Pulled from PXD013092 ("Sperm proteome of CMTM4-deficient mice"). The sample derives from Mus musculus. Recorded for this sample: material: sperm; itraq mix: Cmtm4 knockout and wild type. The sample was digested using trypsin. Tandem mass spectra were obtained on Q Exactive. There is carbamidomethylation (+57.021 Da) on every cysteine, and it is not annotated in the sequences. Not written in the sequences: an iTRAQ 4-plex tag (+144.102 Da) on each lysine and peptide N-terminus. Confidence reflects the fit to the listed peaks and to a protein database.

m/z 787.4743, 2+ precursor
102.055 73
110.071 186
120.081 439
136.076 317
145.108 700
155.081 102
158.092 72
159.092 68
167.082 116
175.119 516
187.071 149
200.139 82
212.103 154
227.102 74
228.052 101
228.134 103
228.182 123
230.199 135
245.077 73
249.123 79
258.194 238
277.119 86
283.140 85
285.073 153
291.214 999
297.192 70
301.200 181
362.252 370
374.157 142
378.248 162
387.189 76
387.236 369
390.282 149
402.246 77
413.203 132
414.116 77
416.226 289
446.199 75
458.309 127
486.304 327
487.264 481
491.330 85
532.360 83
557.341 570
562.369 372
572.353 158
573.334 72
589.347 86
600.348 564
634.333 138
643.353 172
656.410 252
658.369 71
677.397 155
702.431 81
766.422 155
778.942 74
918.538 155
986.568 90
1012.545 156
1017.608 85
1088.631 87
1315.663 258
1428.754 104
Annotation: 291.214 is y1; 362.252 is y2; 562.369 is y4; 677.397 is y5; 918.538 is y7; 1017.608 is y8; 258.194 is b1; 387.236 is b2; 486.304 is b3; 557.341 is b4; 656.410 is b5; 230.199 is a1; 458.309 is a3; 387.189 is DSIA internal; 102.055 is imm E; 145.108 is intact tag
Proposed sequence: LEVAVLQDSIAK
Estimated probability: 99%
Other possibilities: none close
Mods: only the fixed ones
Formula: C65[13C]6H124N16[15N]2O21
Calculated mass: 1572.9330 Da
Precursor mass error: +0.6 ppm
Matched intensity: 41%
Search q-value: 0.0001
Measured neutral mass: 1572.934 Da